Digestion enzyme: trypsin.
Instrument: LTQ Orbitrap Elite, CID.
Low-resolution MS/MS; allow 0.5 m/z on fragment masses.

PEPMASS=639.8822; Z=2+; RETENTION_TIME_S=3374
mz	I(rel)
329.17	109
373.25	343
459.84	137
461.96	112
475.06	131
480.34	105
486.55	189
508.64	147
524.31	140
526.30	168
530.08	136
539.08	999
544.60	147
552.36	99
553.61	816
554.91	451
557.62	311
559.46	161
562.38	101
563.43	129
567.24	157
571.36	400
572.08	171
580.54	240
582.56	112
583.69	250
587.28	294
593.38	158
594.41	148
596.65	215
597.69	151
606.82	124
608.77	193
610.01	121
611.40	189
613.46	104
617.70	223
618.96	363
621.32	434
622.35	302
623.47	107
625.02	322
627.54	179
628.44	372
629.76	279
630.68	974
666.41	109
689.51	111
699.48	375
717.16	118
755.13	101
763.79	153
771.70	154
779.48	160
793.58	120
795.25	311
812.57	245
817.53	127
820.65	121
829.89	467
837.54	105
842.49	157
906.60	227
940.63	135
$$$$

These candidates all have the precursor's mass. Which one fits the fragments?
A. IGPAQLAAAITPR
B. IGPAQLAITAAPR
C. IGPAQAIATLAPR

IGPAQLAAAITPR, choice A. A count of matched b and y ions gives 12 for A, 7 for B and 6 for C.

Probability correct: 99%
Peak labels:
  373.25 y3+
  628.44 y6+
  699.48 y7+
  812.57 y8+
  940.63 y9+
  554.91 y11++
  793.58 b9+
  906.60 b10+
  611.40 y6-NH3+
  562.38 b6-H2O+
  563.43 b6-NH3+
  630.68 prec-H2O++